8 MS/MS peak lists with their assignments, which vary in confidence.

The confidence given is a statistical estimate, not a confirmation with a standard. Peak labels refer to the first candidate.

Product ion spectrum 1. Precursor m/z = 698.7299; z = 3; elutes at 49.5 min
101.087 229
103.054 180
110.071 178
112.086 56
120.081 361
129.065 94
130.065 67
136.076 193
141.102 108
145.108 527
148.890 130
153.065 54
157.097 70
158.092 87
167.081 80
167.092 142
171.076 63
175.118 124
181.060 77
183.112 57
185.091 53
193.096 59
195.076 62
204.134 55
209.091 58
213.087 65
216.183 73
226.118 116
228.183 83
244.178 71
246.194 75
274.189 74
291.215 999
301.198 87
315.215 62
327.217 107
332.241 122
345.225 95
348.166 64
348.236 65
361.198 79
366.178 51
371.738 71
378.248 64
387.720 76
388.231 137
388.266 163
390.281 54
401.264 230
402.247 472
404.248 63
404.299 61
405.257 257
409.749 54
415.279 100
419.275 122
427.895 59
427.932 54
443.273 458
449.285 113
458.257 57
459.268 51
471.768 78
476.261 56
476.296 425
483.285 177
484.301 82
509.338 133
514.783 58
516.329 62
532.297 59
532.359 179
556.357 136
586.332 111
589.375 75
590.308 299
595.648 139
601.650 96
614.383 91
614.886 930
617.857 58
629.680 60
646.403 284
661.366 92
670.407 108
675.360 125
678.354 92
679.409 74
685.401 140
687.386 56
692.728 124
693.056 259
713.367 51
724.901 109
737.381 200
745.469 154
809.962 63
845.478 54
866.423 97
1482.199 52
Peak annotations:
m/z 291.215: y1
m/z 419.275: y2
m/z 532.359: y3
m/z 646.403: y4
m/z 745.469: y5
m/z 509.338: y6^2
m/z 614.886: y8^2
m/z 679.409: y9^2
m/z 809.962: y11^2
m/z 244.178: b1
m/z 345.225: b2
m/z 476.261: b3
m/z 590.308: b4
m/z 737.381: b5
m/z 866.423: b6
m/z 675.360: b9^2
m/z 724.901: b10^2
m/z 274.189: y1-NH3
m/z 401.264: y2-H2O
m/z 402.247: y2-NH3
m/z 670.407: y9-H2O^2
m/z 327.217: b2-H2O
m/z 458.257: b3-H2O
m/z 216.183: a1
m/z 692.728: precursor-H2O^3
m/z 693.056: precursor-NH3^3
m/z 484.301: PNK(+144.10) internal
m/z 120.081: Imm-F
m/z 145.108: cleaved tag
Match: (+144.10)-VTMNFEPNK(+144.10)VNIQK(+144.10)
Estimated confidence: 99%
Mods: an iTRAQ 4-plex tag on the N-terminus, an iTRAQ 4-plex tag on K9 and an iTRAQ 4-plex tag on K14
Molecular formula: C85[13C]9H156N23[15N]3O25S
Theoretical neutral mass: 2093.1669 Da
Error: +0.5 ppm
Matched intensity: 47%
Source protein: Integrin alpha-1 (ITGA1, P56199)
Location: 672-685
Residues whose order the peaks leave open: P7-N8

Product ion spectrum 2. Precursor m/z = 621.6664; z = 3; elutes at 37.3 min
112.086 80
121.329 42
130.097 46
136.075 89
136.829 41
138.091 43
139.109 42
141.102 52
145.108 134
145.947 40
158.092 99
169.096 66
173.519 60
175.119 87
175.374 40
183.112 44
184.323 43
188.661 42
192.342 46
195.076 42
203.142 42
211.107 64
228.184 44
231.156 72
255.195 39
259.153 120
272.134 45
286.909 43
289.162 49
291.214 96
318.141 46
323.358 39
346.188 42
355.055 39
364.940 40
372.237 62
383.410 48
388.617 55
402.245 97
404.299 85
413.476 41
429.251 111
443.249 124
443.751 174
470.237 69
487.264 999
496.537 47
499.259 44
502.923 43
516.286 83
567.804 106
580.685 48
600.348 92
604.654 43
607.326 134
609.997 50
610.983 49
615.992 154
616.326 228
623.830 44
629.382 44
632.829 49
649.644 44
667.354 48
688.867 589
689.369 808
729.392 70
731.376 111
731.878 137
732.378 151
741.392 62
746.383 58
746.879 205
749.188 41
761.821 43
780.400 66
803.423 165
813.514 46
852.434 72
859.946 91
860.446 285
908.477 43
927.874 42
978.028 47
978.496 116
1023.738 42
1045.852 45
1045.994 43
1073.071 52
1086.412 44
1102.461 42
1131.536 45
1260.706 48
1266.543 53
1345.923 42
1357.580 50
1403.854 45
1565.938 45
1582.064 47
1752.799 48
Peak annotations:
m/z 175.119: y1
m/z 289.162: y2
m/z 402.245: y3
m/z 516.286: y4
m/z 780.400: y6
m/z 978.496: y8
m/z 567.804: y9^2
m/z 688.867: y11^2
m/z 746.383: y12^2
m/z 259.153: b1
m/z 372.237: b2
m/z 487.264: b3
m/z 600.348: b4
m/z 729.392: b5
m/z 443.249: b6^2
m/z 623.830: b9^2
m/z 731.376: b11^2
m/z 158.092: y1-NH3
m/z 272.134: y2-NH3
m/z 499.259: y4-NH3
m/z 470.237: b3-NH3
m/z 231.156: a1
m/z 615.992: precursor-NH3^3
m/z 112.086: Imm-R-NH3
m/z 136.075: Imm-Y
m/z 145.108: cleaved tag
m/z 616.326: precursor-NH3^3 isotope
m/z 689.369: y11^2 isotope
m/z 731.878: b11^2 isotope
m/z 732.378: b11^2 2nd isotope
Match: (+144.10)-NLDIERPTYTNLNR
Estimated confidence: 99%
Mods: an iTRAQ 4-plex tag on the N-terminus
Molecular formula: C77[13C]3H131N24[15N]O26
Theoretical neutral mass: 1861.9768 Da
Error: +0.3 ppm
Matched intensity: 54%
Residues whose order the peaks leave open: P7-T8

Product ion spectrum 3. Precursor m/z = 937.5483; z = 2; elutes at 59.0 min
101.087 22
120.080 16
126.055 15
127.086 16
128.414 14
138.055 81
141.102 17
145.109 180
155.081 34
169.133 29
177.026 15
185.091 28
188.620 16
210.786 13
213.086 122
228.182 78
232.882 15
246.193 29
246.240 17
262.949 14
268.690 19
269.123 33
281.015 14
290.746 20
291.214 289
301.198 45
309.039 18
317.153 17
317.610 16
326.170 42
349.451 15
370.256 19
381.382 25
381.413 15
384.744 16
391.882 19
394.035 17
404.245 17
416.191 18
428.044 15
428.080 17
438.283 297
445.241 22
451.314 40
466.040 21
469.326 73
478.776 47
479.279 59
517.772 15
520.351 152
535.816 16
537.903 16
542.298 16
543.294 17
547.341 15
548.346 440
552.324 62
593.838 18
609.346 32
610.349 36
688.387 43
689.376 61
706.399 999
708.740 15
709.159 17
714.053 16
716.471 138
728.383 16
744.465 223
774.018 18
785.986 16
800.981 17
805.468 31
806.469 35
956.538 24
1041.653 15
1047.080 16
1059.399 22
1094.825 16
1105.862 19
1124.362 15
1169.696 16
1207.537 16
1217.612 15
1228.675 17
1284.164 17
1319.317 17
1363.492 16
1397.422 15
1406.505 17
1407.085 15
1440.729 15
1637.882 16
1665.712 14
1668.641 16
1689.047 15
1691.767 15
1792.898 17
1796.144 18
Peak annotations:
m/z 291.214: y1
m/z 438.283: y2
m/z 552.324: y3
m/z 609.346: y4
m/z 706.399: y5
m/z 805.468: y6
m/z 548.346: b2
m/z 744.465: b4
m/z 956.538: b6
m/z 478.776: b6^2
m/z 689.376: y5-NH3
m/z 520.351: a2
m/z 716.471: a4
m/z 127.086: PG-CO internal
m/z 155.081: PG internal
m/z 185.091: PD-CO internal
m/z 213.086: PD internal
m/z 269.123: PGN internal
m/z 326.170: PDL internal
m/z 370.256: K(+144.10)P internal
m/z 416.191: PGNF internal
m/z 469.326: K(+144.10)PV internal
m/z 120.080: Imm-F
m/z 145.109: cleaved tag
Match: (+144.10)-MK(+144.10)PVPDLVPGNFK(+144.10)
Estimated confidence: 99%
Mods: an iTRAQ 4-plex tag on the N-terminus, an iTRAQ 4-plex tag on K2 and an iTRAQ 4-plex tag on K13
Molecular formula: C79[13C]9H144N19[15N]3O20S
Theoretical neutral mass: 1873.0861 Da
Error: -2.2 ppm
Matched intensity: 68%
Source protein: Fibrinogen alpha chain (FGA, P02671)
Location: 226-238
Residues whose order the peaks leave open: M1-K2, P3-V4, P5-D6

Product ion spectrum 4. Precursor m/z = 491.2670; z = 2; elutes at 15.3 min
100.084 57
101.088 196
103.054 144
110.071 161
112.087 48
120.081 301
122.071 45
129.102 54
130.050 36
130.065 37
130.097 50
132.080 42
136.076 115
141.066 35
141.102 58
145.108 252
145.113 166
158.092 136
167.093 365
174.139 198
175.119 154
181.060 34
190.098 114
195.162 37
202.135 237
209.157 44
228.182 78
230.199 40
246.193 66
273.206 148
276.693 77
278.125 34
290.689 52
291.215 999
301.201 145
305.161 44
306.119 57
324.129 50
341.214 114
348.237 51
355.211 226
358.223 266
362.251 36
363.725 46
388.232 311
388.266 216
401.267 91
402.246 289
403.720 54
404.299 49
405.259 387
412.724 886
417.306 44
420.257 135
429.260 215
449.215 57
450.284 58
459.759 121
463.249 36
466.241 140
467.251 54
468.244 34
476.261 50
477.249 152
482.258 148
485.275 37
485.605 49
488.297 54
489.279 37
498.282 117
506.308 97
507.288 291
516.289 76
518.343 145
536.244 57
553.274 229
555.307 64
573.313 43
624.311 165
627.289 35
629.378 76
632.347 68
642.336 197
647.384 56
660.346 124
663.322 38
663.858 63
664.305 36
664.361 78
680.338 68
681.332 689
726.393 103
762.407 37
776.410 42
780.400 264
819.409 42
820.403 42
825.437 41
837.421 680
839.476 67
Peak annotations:
m/z 175.119: y1
m/z 466.241: y4
m/z 553.274: y5
m/z 624.311: y6
m/z 681.332: y7
m/z 780.400: y8
m/z 301.201: b2
m/z 358.223: b3
m/z 429.260: b4
m/z 516.289: b5
m/z 573.313: b6
m/z 660.346: b7
m/z 158.092: y1-NH3
m/z 305.161: y2-NH3
m/z 449.215: y4-NH3
m/z 536.244: y5-NH3
m/z 663.322: y7-H2O
m/z 664.305: y7-NH3
m/z 498.282: b5-H2O
m/z 555.307: b6-H2O
m/z 642.336: b7-H2O
m/z 174.139: a1
m/z 273.206: a2
m/z 401.267: a4
m/z 488.297: a5
m/z 632.347: a7
m/z 482.258: precursor-H2O^2
m/z 112.087: Imm-R-NH3
m/z 120.081: Imm-F
Match: (+144.10)-GVGASGSFR
Estimated confidence: 99%
Mods: an iTRAQ 4-plex tag on the N-terminus
Molecular formula: C39[13C]3H68N13[15N]O13
Theoretical neutral mass: 980.5161 Da
Error: +3.4 ppm
Matched intensity: 32%
Source protein: Histone H1.0 (H1-0, P07305)
Location: 86-94
Residues whose order the peaks leave open: none

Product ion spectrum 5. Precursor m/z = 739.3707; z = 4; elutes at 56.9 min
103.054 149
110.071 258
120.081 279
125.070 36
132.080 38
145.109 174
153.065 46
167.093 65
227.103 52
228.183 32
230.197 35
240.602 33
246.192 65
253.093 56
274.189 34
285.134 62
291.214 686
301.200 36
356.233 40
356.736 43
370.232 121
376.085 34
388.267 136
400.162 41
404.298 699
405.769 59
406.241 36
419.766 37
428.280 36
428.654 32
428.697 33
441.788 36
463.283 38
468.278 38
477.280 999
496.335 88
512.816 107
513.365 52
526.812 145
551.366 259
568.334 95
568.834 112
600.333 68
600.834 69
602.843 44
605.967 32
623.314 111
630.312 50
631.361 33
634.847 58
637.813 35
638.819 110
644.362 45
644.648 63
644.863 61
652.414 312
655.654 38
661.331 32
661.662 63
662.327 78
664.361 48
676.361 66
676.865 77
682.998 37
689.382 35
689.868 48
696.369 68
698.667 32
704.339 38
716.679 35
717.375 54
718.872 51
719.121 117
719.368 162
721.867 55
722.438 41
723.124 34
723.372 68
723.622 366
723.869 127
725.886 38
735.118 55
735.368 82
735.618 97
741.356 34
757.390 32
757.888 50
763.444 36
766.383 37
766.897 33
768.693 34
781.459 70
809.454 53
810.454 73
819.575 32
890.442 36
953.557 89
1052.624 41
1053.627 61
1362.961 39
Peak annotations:
m/z 291.214: y1
m/z 404.298: y2
m/z 551.366: y3
m/z 652.414: y4
m/z 781.459: y5
m/z 638.819: y9^2
m/z 513.365: b3
m/z 370.232: b5^2
m/z 419.766: b6^2
m/z 953.557: b7
m/z 477.280: b7^2
m/z 1052.624: b8
m/z 526.812: b8^2
m/z 600.333: b9^2
m/z 766.383: b12^2
m/z 605.967: b14^3
m/z 274.189: y1-NH3
m/z 763.444: y5-H2O
m/z 630.312: y9-NH3^2
m/z 496.335: b3-NH3
m/z 722.438: b5-NH3
m/z 468.278: b7-H2O^2
m/z 721.867: b11-H2O^2
m/z 757.390: b12-H2O^2
m/z 757.888: b12-NH3^2
m/z 230.197: a1
m/z 723.372: precursor-CH4SO^4
m/z 735.118: precursor-NH3^4
m/z 227.103: PE internal
m/z 253.093: HD internal
m/z 285.134: FH internal
m/z 400.162: FHD internal
m/z 110.071: Imm-H
m/z 120.081: Imm-F
m/z 145.109: cleaved tag
m/z 600.834: b9^2 isotope
m/z 735.368: precursor-NH3^4 isotope
m/z 735.618: precursor-NH3^4 2nd isotope
Match: (+144.10)-LVRPEVDVM(+15.99)C(+57.02)TAFHDNEETFLK(+144.10)
Estimated confidence: 99%
Mods: an iTRAQ 4-plex tag on the N-terminus, oxidation on M9, carbamidomethylation on C10 and an iTRAQ 4-plex tag on K22
Molecular formula: C124[13C]6H204N32[15N]2O40S2
Theoretical neutral mass: 2953.4558 Da
Error: -0.7 ppm
Matched intensity: 59%
Source protein: Albumin (ALB, P02768)
Location: 139-160
Residues whose order the peaks leave open: L1-R3, P4-E5, C10-A12, D15-E17

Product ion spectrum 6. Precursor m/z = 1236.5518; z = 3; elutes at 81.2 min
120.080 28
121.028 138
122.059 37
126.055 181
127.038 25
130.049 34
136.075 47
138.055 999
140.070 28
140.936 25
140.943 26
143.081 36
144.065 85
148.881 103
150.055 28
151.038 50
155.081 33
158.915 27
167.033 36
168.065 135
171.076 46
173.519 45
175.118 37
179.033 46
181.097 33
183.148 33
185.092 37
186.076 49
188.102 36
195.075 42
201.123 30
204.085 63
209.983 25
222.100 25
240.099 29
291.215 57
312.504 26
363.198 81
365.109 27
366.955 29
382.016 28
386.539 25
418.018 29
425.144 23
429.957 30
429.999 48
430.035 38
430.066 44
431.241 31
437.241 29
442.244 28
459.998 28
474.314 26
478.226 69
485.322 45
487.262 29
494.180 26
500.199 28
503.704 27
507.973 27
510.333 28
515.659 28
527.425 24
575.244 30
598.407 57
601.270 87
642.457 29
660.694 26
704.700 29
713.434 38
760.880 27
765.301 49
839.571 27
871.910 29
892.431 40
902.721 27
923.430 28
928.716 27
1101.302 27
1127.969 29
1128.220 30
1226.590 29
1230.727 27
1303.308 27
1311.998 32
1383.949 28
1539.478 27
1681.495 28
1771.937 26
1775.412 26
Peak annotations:
m/z 175.118: y1
m/z 363.198: y3
m/z 478.226: y4
m/z 765.301: y7
m/z 601.270: y11^2
m/z 485.322: b4
m/z 598.407: b5
m/z 713.434: b6
m/z 575.244: y5-H2O
Match: (+144.10)-LGLGIDEDDPTADDTSAAVTEEM(+15.99)PPLEGDDDTSR
Estimated confidence: 60%

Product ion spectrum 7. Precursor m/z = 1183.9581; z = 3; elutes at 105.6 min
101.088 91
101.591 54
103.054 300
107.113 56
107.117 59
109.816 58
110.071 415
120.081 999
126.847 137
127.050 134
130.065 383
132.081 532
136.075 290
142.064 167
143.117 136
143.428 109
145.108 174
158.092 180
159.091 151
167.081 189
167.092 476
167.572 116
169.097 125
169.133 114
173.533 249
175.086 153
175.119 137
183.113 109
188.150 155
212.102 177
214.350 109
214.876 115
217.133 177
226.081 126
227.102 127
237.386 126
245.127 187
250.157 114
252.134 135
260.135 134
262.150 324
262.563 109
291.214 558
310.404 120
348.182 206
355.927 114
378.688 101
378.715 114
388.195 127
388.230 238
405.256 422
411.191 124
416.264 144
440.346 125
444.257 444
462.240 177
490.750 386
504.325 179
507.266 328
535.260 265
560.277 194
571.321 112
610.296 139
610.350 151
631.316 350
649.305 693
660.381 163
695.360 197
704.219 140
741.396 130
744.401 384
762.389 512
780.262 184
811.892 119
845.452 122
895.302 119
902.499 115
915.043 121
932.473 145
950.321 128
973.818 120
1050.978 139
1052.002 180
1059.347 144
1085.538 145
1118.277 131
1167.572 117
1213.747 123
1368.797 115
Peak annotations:
m/z 291.214: y1
m/z 405.256: y2
m/z 504.325: y3
m/z 260.135: b1
m/z 388.195: b2
m/z 535.260: b3
m/z 649.305: b4
m/z 762.389: b5
m/z 388.230: y2-NH3
m/z 507.266: a3
m/z 120.081: Imm-F
m/z 159.091: Imm-W
m/z 145.108: cleaved tag
Match: (+144.10)-DQFNLIVFSTEATQWRPSLVPASAENVNK(+144.10)
Estimated confidence: 90%
Mods: an iTRAQ 4-plex tag on the N-terminus and an iTRAQ 4-plex tag on K29
Molecular formula: C154[13C]6H249N41[15N]2O48
Theoretical neutral mass: 3548.8507 Da
Error: +0.5 ppm
Matched intensity: 27%
Source protein: Inter-alpha-trypsin inhibitor heavy chain H4 (ITIH4, Q14624)
Location: 308-336
Residues whose order the peaks leave open: I6-N26

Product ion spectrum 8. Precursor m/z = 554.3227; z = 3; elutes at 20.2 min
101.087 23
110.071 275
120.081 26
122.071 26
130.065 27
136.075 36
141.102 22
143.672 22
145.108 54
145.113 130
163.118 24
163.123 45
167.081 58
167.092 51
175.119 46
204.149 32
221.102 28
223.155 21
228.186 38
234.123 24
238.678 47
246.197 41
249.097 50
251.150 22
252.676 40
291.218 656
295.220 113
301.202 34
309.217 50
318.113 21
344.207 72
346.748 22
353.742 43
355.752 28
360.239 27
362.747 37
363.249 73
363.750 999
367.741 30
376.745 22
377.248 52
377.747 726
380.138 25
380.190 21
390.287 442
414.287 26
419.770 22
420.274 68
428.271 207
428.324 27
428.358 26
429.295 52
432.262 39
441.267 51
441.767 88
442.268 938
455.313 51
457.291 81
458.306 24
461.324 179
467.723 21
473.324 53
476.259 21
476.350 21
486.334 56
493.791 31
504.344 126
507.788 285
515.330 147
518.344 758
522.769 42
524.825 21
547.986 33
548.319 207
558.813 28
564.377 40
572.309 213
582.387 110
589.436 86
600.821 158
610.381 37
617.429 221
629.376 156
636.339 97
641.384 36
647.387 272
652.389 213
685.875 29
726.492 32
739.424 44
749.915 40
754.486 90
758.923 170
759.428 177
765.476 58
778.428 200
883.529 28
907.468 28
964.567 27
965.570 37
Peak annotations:
m/z 291.218: y1
m/z 390.287: y2
m/z 461.324: y3
m/z 518.344: y4
m/z 647.387: y5
m/z 778.428: y6
m/z 907.468: y7
m/z 522.769: y8^2
m/z 504.344: b2
m/z 252.676: b2^2
m/z 617.429: b3
m/z 309.217: b3^2
m/z 754.486: b4
m/z 377.747: b4^2
m/z 883.529: b5
m/z 442.268: b5^2
m/z 507.788: b6^2
m/z 572.309: b7^2
m/z 600.821: b8^2
m/z 636.339: b9^2
m/z 685.875: b10^2
m/z 629.376: y5-H2O
m/z 486.334: b2-H2O
m/z 204.149: a1
m/z 476.350: a2
m/z 589.436: a3
m/z 726.492: a4
m/z 548.319: precursor-H2O^3
m/z 223.155: LH-CO internal
m/z 251.150: LH internal
m/z 318.113: MEG internal
m/z 110.071: Imm-H
Match: (+144.10)-SK(+144.10)LHEMEGAVK(+144.10)
Estimated confidence: 90%
Mods: an iTRAQ 4-plex tag on the N-terminus, an iTRAQ 4-plex tag on K2 and an iTRAQ 4-plex tag on K11
Molecular formula: C64[13C]9H125N18[15N]3O20S
Theoretical neutral mass: 1659.9343 Da
Error: +7.2 ppm
Matched intensity: 59%
Source protein: Myosin-11 (MYH11, P35749)
Location: 1799-1809
Residues whose order the peaks leave open: S1-K2

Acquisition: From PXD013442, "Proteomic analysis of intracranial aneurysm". In terms of species, the sample is from Homo sapiens. The sample: material: brain vessel tissue; groups in itraq mix: control and three intracranial aneurysm subgroups (pooled). Digestion was done with trypsin. Instrument and fragmentation method: LTQ Orbitrap, HCD.